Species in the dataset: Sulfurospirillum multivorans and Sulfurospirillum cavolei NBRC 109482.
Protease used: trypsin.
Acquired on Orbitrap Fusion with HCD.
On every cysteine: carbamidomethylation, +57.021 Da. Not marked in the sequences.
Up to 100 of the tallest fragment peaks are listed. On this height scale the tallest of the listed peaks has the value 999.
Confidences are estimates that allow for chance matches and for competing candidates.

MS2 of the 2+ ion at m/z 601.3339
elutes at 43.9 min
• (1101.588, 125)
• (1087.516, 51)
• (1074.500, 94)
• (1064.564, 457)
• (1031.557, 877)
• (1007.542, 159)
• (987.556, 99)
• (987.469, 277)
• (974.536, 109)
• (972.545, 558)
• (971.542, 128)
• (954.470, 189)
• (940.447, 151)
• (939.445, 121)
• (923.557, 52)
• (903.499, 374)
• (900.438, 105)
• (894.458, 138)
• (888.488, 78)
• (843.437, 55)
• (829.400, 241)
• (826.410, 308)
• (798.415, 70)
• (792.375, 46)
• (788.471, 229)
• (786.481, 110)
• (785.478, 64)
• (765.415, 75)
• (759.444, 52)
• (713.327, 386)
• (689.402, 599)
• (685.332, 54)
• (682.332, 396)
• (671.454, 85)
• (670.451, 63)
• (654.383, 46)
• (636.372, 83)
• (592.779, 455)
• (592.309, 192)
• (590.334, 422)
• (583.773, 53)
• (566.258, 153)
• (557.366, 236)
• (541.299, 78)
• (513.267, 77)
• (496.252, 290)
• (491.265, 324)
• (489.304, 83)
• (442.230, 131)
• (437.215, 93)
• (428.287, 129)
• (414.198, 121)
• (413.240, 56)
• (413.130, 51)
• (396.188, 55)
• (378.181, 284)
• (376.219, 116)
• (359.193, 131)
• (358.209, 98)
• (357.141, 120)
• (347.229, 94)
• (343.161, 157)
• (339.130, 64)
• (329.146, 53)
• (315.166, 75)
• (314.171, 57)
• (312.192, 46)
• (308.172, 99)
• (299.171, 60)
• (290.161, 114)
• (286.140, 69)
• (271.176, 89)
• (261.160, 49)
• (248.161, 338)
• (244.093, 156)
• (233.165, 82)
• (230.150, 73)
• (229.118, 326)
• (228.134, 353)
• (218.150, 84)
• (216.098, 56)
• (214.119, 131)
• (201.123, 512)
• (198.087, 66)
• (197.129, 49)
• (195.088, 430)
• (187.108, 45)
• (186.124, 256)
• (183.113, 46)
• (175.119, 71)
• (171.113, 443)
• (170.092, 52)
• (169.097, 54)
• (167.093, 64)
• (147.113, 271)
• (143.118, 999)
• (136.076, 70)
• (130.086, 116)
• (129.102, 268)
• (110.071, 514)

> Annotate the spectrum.
- y1-18, 129.102
- y1-17, 130.086
- a2, 143.118
- y1, 147.113
- b2, 171.113
- y2-17, 201.123
- y2, 218.150
- b3, 228.134
- internal GAD, 244.093
- a4, 271.176
- internal ADV, 286.140
- b4, 299.171
- internal DVV, 314.171
- internal VGAD, 343.161
- y3, 378.181
- b5-18, 396.188
- internal DVVV, 413.240
- b5, 414.198
- y4, 491.265
- b6, 513.267
- y5, 590.334
- y6, 689.402
- y7, 788.471
- y8, 903.499
- y9, 974.536
- y10, 1031.557

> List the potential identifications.
AVGADVVVLCAK
Est. probability: 99%
Probable second peptide in the scan: HGLEEFLQTK, 2+, precursor 601.31. Ions: b2 195.088, y2 248.161, b3 308.172, y3 376.219, b4 437.215, y4 489.304, b5 566.258, y5 636.372, b6 713.327, y6 765.415, b7 826.410, y7 894.458, b8 954.470, y8 1007.542, y9 1064.564